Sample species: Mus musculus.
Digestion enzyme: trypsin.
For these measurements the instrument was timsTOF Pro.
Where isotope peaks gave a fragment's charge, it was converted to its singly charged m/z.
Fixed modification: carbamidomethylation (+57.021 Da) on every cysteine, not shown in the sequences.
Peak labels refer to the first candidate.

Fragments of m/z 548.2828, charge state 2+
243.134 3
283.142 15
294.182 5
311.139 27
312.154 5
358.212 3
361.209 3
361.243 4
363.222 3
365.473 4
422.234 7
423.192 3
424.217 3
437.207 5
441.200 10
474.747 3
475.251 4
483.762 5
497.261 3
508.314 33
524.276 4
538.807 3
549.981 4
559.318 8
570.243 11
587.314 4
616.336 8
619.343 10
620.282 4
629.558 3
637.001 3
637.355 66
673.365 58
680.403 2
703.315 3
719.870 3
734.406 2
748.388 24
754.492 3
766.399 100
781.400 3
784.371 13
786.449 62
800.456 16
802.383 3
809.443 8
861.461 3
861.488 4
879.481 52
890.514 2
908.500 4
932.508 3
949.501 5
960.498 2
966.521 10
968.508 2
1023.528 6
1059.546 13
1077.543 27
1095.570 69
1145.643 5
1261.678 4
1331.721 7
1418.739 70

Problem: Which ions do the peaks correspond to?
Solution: 294.182 [y2+ +FK], 508.314 [y3+ +K[hydroxyisobutyryl]], 637.355 [y4+ +E], 766.399 [y5+ +E], 879.481 [y6+ +L], 966.521 [y7+ +S], 483.762 [y7++], 802.383 [b6+], 619.343 [y4-H2O+], 748.388 [y5-H2O+], 475.251 [y7-NH3++], 312.154 [b3-H2O+], 441.200 [b4-H2O+], 570.243 [b5-H2O+], 784.371 [b6-H2O+], 243.134 [LE internal]

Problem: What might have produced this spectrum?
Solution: ESLEEK[hydroxyisobutyryl]FK
Match probability: 90%